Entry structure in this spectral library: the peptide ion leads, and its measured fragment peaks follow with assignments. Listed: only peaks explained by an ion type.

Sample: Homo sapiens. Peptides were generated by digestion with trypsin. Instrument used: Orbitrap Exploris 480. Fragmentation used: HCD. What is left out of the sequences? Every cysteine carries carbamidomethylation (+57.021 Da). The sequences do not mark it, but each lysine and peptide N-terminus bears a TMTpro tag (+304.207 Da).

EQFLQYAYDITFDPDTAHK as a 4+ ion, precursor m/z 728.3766
110.0714 <12%> = imm H,
120.0809 <60%> = imm F,
136.0758 <100%> = imm Y,
201.1235 <10%> = DI-CO internal,
207.1130 <17%> = YA-CO internal,
213.0872 <8%> = DP internal,
215.1391 <5%> = IT internal,
221.1286 <8%> = TF-CO internal,
229.1184 <6%> = DI internal,
235.1078 <14%> = YA internal,
242.1501 <10%> = LQ internal,
249.1235 <5%> = TF internal,
264.1348 <5%> = QY-CO internal,
279.0977 <15%> = YD internal,
292.1292 <4%> = QY internal,
294.6933 <15%> = y2^2+,
305.2147 <9%> = whole tag,
312.1557 <5%> = DIT-H2O internal,
314.1350 <9%> = PDT internal,
330.1659 <7%> = DIT internal,
350.1347 <11%> = AYD internal,
364.1508 <8%> = TFD internal,
380.7361 <8%> = y4^2+,
434.2574 <17%> = b1,
438.2498 <4%> = y5^2+,
451.3203 <45%> = y1,
477.7703 <5%> = y6-H2O^2+,
486.7757 <55%> = y6^2+,
513.1987 <5%> = YAYD internal,
522.2313 <5%> = PDTAH internal,
534.3214 <4%> = a2,
544.2872 <7%> = y7^2+,
562.3160 <60%> = b2,
588.3793 <34%> = y2,
617.8238 <6%> = y8^2+,
659.4164 <12%> = y3,
668.3469 <12%> = y9^2+,
681.3898 <15%> = a3,
709.3846 <98%> = b3,
760.4644 <11%> = y4,
782.4018 <4%> = y11^2+,
794.4749 <6%> = a4,
822.4686 <41%> = b4,
875.4905 <5%> = y5,
922.5359 <4%> = a5,
950.5273 <40%> = b5,
972.5448 <30%> = y6,
1087.5719 <7%> = y7,
1234.6389 <4%> = y8
Certainty: 99%

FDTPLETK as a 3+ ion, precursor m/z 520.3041
120.0807 <4%> = imm F,
183.1491 <26%> = PL-CO internal,
211.1440 <10%> = PL internal,
226.1637 <2%> = y1^2+,
243.1342 <2%> = LE internal,
267.6822 <2%> = y2-H2O^2+,
276.6870 <3%> = y2^2+,
305.2142 <15%> = whole tag,
340.1868 <4%> = PLE internal,
424.2884 <4%> = a1,
451.3197 <48%> = y1,
452.2828 <20%> = b1,
534.3568 <2%> = y2-H2O,
552.3674 <44%> = y2,
567.3096 <80%> = b2,
640.3624 <13%> = a3,
650.3467 <44%> = b3-H2O,
663.3997 <14%> = y3-H2O,
668.3572 <100%> = b3,
681.4097 <26%> = y3,
747.3997 <2%> = b4-H2O,
765.4114 <3%> = b4,
776.4829 <3%> = y4-H2O,
794.4942 <7%> = y4,
850.4989 <4%> = a5,
878.4937 <6%> = b5
Certainty: 99%

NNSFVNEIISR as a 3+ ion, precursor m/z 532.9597
112.0868 <4%> = imm R-NH3,
120.0807 <100%> = imm F,
158.0924 <7%> = y1-NH3,
175.1188 <28%> = y1,
214.1182 <5%> = VN internal,
216.0976 <5%> = NE-CO internal,
226.0820 <4%> = NE-H2O internal,
244.0927 <17%> = NE internal,
245.1241 <9%> = y2-NH3,
262.1510 <10%> = y2,
305.2143 <18%> = whole tag,
343.1610 <6%> = VNE internal,
357.1765 <10%> = NEI internal,
358.2084 <5%> = y3-NH3,
375.2346 <17%> = y3,
391.2626 <3%> = a1,
419.2570 <35%> = b1,
488.3188 <21%> = y4,
505.3029 <6%> = a2,
581.2921 <4%> = y10-NH3^2+,
592.3369 <12%> = a3,
602.3205 <20%> = b3-H2O,
617.3613 <12%> = y5,
620.3319 <41%> = b3,
714.3779 <5%> = y6-NH3,
731.4044 <40%> = y6,
739.4056 <13%> = a4,
767.4000 <20%> = b4,
813.4464 <4%> = y7-NH3,
830.4725 <18%> = y7,
977.5357 <3%> = y8
Certainty: 99%

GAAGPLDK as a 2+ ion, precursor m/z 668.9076
305.2143 <59%> = whole tag,
362.2356 <37%> = b1,
405.2780 <24%> = a2,
433.2728 <60%> = b2,
451.3198 <100%> = y1,
476.3155 <14%> = a3,
504.3101 <48%> = b3,
561.3313 <47%> = b4,
566.3463 <28%> = y2,
679.4304 <5%> = y3,
743.4738 <13%> = a6,
771.4687 <18%> = b6,
776.4838 <41%> = y4,
833.5052 <40%> = y5,
886.4944 <55%> = b7,
904.5357 <17%> = y6,
975.5766 <8%> = y7
Certainty: 99%

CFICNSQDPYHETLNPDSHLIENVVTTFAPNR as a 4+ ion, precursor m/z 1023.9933
110.0712 <100%> = imm H,
120.0808 <6%> = imm F,
136.0755 <3%> = imm Y,
175.1188 <8%> = y1,
197.1032 <6%> = SH-CO internal,
212.1029 <3%> = NP internal,
213.0869 <6%> = DP internal,
225.0981 <8%> = SH internal,
251.1501 <4%> = HL internal,
267.1086 <4%> = HE internal,
300.1189 <4%> = PDS internal,
305.2143 <3%> = whole tag,
338.1820 <6%> = SHL internal,
369.1879 <11%> = y3-NH3,
386.2145 <10%> = y3,
398.1826 <3%> = PYH internal,
457.2516 <6%> = y4,
465.2448 <11%> = b1,
527.2245 <3%> = PYHE internal,
550.2620 <3%> = PDSHL internal,
584.3190 <3%> = a2,
604.3196 <6%> = y5,
612.3131 <14%> = b2,
697.4033 <4%> = a3,
705.3682 <8%> = y6,
725.3974 <22%> = b3,
806.4150 <21%> = y7,
863.8851 <5%> = b11^2+,
885.4271 <8%> = b4,
905.4833 <28%> = y8,
928.4063 <9%> = b12^2+,
969.9259 <4%> = b13-H2O^2+,
970.4249 <6%> = b13-NH3^2+,
978.9299 <7%> = b13^2+,
999.4701 <6%> = b5,
1004.5550 <8%> = y9,
1026.4675 <3%> = b14-H2O^2+,
1026.9678 <4%> = b14-NH3^2+,
1035.4727 <6%> = b14^2+,
1083.9863 <4%> = b15-NH3^2+,
1086.5020 <3%> = b6,
1092.4944 <21%> = b15^2+,
1118.5955 <20%> = y10,
1198.5338 <7%> = b17^2+,
1214.5631 <4%> = b7,
1229.6309 <3%> = y11-H2O,
1233.0442 <6%> = b18-H2O^2+,
1242.0490 <9%> = b18^2+,
1247.6381 <27%> = y11,
1329.5895 <22%> = b8,
1360.7223 <25%> = y12,
1473.8054 <10%> = y13,
1589.7014 <4%> = b10
Certainty: 99%